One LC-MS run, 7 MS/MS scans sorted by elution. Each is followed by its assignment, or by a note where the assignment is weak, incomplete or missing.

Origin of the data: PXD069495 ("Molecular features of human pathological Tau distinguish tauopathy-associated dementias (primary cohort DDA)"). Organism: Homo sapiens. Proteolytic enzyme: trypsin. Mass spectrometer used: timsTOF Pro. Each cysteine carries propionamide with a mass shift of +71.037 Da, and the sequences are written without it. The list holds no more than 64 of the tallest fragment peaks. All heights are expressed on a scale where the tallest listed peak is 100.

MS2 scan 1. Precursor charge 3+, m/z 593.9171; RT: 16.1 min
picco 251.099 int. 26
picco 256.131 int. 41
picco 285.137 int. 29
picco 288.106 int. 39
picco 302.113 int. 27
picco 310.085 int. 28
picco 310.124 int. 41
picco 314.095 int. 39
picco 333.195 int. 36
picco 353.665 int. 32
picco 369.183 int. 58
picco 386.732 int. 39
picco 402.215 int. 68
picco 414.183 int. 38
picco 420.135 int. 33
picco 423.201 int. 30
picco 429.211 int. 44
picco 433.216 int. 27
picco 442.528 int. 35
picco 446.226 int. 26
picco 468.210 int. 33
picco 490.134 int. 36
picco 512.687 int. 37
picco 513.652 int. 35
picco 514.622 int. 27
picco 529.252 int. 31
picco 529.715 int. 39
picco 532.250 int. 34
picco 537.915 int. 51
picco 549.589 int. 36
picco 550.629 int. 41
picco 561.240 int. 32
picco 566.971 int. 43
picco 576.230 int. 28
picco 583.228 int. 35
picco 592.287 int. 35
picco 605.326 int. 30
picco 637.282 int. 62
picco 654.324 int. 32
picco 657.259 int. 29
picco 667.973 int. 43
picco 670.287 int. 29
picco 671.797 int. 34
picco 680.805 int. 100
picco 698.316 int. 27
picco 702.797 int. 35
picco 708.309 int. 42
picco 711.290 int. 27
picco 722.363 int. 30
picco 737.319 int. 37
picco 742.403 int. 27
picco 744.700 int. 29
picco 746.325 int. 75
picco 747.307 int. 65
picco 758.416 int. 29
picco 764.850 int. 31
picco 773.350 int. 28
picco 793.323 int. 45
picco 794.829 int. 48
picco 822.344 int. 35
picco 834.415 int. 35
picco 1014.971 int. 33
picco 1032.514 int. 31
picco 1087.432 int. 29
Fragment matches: 420.135 is b3, 490.134 is b4-NH3, 637.282 is y12++, 671.797 is y13-H2O++, 680.805 is y13++, 737.319 is y14-H2O++, 746.325 is y14++, 794.829 is y15-NH3++
Peptide call: CNMSSDGSEHSLEGQK
Match probability: 0.60
Other possibilities: other - 0.40

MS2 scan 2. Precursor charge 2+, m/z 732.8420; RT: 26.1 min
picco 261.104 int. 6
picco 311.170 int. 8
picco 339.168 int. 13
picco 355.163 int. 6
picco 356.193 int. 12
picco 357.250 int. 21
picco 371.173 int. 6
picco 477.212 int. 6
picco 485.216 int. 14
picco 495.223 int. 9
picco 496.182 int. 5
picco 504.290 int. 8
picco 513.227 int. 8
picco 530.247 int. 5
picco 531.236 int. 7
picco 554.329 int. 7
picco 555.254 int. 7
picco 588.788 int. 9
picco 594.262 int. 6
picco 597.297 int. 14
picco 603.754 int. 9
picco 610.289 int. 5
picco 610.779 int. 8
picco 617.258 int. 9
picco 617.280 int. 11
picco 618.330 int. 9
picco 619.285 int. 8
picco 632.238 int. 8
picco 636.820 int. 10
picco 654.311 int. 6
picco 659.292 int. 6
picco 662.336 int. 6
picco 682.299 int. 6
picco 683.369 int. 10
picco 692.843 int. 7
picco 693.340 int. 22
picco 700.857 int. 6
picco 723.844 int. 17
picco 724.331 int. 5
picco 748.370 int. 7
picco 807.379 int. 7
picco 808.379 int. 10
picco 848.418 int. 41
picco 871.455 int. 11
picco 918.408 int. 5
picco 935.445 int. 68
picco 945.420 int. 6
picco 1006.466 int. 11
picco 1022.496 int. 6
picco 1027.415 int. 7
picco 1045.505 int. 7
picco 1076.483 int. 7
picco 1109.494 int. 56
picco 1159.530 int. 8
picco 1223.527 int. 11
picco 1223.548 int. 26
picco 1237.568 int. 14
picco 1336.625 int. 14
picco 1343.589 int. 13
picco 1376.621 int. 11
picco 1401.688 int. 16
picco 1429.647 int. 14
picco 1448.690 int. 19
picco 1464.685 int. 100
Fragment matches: 339.168 is b4-NH3, 356.193 is b4, 357.250 is y3, 504.290 is y4, 530.247 is b5, 554.329 is y5-CH4SO, 555.254 is y9++, 603.754 is y10-NH3++, 617.280 is b6, 618.330 is y5, 683.369 is y6-CH4SO, 723.844 is prec-H2O++, 724.331 is prec-NH3++, 848.418 is y7, 871.455 is y8-CH4SO, 918.408 is y8-NH3, 935.445 is y8, 1045.505 is y9-CH4SO, 1109.494 is y9, 1223.548 is y10, 1336.625 is y11, 1376.621 is y12-NH3, 1464.685 is prec
Peptide call: AGLNCSTENM(+15.99)PIK
Match probability: 0.99
Mods: oxidation on M10; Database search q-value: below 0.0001; Source protein: Eukaryotic translation initiation factor 2 subunit 1 (EIF2S1, P05198)

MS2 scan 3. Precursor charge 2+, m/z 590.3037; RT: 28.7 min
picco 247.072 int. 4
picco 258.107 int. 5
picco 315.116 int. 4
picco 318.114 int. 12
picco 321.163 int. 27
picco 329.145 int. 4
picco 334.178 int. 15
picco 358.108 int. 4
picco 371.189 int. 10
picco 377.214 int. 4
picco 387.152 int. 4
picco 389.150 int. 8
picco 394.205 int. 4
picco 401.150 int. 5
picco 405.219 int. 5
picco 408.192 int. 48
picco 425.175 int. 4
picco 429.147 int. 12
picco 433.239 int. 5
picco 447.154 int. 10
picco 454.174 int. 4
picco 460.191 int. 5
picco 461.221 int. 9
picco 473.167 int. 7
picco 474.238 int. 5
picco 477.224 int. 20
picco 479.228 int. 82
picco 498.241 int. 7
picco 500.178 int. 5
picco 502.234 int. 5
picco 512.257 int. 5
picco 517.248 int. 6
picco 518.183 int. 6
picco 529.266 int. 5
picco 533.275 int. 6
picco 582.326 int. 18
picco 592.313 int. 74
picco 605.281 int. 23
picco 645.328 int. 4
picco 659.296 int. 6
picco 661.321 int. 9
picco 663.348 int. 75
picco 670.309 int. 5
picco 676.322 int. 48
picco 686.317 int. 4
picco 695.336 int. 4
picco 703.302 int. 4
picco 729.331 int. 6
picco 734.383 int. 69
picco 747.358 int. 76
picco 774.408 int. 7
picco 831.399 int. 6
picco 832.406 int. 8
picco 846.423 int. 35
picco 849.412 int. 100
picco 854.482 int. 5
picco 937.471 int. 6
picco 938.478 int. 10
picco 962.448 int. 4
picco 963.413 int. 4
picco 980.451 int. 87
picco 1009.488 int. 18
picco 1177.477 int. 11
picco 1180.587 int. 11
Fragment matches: 334.178 is b3, 433.239 is b4, 460.191 is y4-NH3, 477.224 is y4, 605.281 is y5, 659.296 is y6-NH3, 676.322 is y6, 747.358 is y7, 846.423 is y8, 1009.488 is y9
Peptide call: GLYVAAQGACR
Match probability: 0.99
Mods: only the fixed ones; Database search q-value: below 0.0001; Source protein: Agrin (AGRN, O00468)

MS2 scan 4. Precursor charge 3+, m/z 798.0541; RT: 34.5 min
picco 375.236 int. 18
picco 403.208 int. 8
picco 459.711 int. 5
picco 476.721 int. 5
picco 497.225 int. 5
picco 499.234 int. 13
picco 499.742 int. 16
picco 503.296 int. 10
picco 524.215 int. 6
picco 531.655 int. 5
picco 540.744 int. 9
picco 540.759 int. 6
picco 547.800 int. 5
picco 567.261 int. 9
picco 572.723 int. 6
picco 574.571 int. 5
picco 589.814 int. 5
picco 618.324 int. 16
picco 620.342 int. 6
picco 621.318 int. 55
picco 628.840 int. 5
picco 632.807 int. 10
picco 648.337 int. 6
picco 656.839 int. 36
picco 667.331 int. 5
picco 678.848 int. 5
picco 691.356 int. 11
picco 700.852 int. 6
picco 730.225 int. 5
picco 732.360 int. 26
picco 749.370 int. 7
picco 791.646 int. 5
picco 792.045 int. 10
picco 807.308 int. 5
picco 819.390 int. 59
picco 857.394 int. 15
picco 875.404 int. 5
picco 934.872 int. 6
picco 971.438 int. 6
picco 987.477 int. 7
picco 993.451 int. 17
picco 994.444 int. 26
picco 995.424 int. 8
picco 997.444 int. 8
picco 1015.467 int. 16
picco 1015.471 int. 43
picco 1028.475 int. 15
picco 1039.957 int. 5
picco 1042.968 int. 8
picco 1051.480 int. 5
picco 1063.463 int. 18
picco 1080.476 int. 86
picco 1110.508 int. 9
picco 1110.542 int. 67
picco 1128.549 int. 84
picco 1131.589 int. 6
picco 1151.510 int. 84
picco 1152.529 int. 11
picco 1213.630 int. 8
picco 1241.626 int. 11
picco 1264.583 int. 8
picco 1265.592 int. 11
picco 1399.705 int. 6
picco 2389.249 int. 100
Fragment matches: 375.236 is y3, 403.208 is b3, 497.225 is y8++, 499.234 is b9-H2O++, 503.296 is y4, 540.744 is y9++, 567.261 is y10-H2O++, 618.324 is y5, 621.318 is b11++, 632.807 is y11++, 648.337 is b12-NH3++, 656.839 is b12++, 691.356 is b13-H2O++, 732.360 is y6, 792.045 is prec-H2O+++, 819.390 is y7, 857.394 is b7, 993.451 is y8, 997.444 is b9-H2O, 1015.467 is b9, 1051.480 is b19-NH3++, 1063.463 is y9-NH3, 1080.476 is y9, 1110.542 is b10-H2O, 1128.549 is b10, 1151.510 is y10, 1241.626 is b11, 1264.583 is y11, 1265.592 is y11 iso1, 1399.705 is b13
Peptide call: M(+15.99)VRPNQDGTLIASCSNDQTVR
Match probability: 0.99
Mods: oxidation on M1; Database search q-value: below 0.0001; Source protein: Platelet-activating factor acetylhydrolase IB subunit beta (PAFAH1B1, P43034)

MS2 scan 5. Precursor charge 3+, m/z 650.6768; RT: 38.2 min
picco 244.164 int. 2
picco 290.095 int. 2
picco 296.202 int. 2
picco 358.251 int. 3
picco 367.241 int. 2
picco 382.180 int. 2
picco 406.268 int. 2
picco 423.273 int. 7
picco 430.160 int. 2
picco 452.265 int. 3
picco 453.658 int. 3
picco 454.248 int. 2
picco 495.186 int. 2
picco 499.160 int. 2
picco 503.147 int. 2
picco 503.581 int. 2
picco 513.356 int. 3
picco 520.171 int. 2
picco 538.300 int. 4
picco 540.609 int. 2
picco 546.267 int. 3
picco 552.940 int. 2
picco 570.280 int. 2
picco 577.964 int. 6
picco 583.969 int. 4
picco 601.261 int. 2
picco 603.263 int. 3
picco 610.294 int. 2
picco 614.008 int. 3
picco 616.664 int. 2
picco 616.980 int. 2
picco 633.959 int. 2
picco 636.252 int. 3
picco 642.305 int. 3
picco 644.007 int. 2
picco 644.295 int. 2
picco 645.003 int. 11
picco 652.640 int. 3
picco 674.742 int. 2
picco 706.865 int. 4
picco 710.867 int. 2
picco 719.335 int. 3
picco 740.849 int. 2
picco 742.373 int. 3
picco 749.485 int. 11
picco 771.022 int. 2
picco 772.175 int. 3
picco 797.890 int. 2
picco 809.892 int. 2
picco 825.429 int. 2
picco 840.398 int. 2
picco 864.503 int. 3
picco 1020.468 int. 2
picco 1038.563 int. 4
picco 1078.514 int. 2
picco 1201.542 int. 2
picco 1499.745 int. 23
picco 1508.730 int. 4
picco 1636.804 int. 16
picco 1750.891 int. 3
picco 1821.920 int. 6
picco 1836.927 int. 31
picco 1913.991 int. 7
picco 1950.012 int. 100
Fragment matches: 296.202 is b3-H2O, 513.356 is y4, 538.300 is b5, 583.969 is y14+++, 601.261 is b10++, 645.003 is prec-NH3+++, 706.865 is y11++, 719.335 is b12++, 749.485 is y6, 809.892 is y13-H2O++, 825.429 is b7, 864.503 is y7, 1038.563 is y8, 1201.542 is b10, 1499.745 is y12, 1636.804 is y13, 1836.927 is y15, 1950.012 is prec
Peptide call: LSLHSLCSCDVHRPLK
Match probability: 0.99
Mods: only the fixed ones; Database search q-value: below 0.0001; Source protein: Copine-6 (CPNE6, O95741)

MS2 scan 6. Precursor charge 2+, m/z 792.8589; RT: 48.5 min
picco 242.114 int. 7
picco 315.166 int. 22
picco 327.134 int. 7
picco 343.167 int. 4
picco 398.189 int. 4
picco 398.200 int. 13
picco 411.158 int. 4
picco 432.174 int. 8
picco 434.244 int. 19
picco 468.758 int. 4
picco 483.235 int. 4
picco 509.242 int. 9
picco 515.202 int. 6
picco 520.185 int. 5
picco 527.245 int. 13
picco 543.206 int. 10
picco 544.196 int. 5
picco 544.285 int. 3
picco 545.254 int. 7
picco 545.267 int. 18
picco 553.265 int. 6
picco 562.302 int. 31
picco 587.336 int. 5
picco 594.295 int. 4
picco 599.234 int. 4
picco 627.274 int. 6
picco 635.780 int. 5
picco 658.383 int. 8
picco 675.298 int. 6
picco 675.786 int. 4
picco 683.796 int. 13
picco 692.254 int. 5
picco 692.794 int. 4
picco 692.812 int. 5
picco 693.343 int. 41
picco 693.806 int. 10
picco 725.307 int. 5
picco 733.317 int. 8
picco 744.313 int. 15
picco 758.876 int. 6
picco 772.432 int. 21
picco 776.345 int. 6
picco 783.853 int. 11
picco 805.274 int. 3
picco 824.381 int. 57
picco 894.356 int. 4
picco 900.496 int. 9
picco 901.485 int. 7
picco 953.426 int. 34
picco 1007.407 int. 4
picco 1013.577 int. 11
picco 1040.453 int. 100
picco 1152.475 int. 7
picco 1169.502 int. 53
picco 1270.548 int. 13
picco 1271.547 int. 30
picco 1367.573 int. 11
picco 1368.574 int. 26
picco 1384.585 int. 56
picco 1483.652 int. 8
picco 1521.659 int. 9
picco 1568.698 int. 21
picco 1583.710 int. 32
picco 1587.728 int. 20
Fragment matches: 315.166 is b3, 398.200 is b4-H2O, 432.174 is int. NTES, 434.244 is y3, 527.245 is b5-H2O, 545.254 is b5, 545.267 is y4-NH3, 562.302 is y4, 627.274 is y10-NH3++, 635.780 is y10++, 683.796 is y11-H2O++, 692.794 is y11++, 693.343 is y5, 733.317 is y12-H2O++, 744.313 is b7-NH3, 783.853 is prec-H2O++, 824.381 is y6, 953.426 is y7, 1040.453 is y8, 1152.475 is y9-NH3, 1169.502 is y9, 1270.548 is y10, 1367.573 is y11-NH3, 1384.585 is y11, 1483.652 is y12
Peptide call: TVNTESEMMQCLK
Match probability: 0.99
Mods: only the fixed ones; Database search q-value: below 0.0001; Source protein: Kinesin-like protein KIF21A (KIF21A, Q7Z4S6)

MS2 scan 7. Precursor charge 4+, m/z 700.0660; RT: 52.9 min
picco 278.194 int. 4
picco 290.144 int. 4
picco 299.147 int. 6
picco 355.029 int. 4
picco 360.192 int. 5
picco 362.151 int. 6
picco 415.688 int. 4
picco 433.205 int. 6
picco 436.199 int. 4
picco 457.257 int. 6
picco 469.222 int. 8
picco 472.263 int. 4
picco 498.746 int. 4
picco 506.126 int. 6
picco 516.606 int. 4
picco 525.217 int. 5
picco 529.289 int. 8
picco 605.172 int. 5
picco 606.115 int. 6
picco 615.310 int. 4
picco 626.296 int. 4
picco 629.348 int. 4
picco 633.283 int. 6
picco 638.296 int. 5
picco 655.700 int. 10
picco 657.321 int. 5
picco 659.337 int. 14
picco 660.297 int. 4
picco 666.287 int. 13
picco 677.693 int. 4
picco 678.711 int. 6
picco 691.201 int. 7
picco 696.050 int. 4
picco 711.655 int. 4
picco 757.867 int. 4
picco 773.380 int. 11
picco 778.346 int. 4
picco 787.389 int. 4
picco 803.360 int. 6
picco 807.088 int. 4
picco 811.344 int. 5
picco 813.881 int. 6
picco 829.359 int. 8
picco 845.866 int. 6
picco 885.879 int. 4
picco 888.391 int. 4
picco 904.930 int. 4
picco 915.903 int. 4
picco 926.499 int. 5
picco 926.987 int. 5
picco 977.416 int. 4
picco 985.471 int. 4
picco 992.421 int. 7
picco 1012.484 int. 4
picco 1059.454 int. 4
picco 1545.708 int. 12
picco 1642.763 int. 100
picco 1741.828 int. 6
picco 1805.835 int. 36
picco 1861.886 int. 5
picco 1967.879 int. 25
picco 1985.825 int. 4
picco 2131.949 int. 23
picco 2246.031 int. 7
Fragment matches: 469.222 is int. PSFH, 638.296 is a6, 659.337 is y6, 666.287 is b6, 773.380 is y7, 811.344 is b7-H2O, 829.359 is b7, 992.421 is b8, 1545.708 is y13, 1642.763 is y14, 1805.835 is y15, 2131.949 is y17
Peptide call: YSAGCIYYYPSFHYTHNPSQAEK
Match probability: 0.90
Mods: only the fixed ones; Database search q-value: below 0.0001; Source protein: Protein transport protein Sec24B (SEC24B, O95487)